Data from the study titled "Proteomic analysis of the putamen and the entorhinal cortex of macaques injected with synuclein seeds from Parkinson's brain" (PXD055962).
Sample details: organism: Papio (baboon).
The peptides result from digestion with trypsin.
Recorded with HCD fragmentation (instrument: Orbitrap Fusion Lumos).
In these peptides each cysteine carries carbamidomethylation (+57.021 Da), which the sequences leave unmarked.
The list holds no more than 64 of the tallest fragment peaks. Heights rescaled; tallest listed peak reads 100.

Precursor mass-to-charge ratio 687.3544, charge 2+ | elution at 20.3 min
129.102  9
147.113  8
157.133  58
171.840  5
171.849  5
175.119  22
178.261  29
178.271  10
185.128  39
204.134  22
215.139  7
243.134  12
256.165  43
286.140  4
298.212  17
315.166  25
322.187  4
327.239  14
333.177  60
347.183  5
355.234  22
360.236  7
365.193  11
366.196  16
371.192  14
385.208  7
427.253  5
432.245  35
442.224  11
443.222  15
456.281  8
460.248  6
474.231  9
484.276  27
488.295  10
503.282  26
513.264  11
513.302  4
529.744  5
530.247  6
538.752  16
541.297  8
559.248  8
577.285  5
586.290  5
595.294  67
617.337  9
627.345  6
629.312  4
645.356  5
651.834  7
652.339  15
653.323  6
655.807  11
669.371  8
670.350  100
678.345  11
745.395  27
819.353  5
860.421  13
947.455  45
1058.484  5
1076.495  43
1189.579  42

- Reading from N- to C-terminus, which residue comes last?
  Lysine [K].

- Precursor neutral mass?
  Multiplying (m/z − 1.00728) by 2 gives a neutral mass of 1372.694 Da.

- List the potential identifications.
  AILESDQEQGRK
Confidence: near certain, 99%
Alternatives: -

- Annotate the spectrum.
  129.10  y1-H2O
147.11  y1
157.13  a2
185.13  b2
215.14  internal LE-CO
243.13  internal LE
298.21  b3
360.24  y3
427.25  b4
474.23  y8 2+
488.30  y4
529.74  y9-H2O 2+
530.25  y9-H2O 2+ M+1
538.75  y9 2+
586.29  y10-H2O 2+
595.29  y10 2+
617.34  y5
629.31  b6
651.83  y11 2+
678.35  precursor-H2O 2+
745.40  y6
860.42  y7
947.46  y8
1058.48  y9-H2O
1076.50  y9
1189.58  y10

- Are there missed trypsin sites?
  1, namely after R11.

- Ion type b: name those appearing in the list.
  b2, b3, b4 and b6.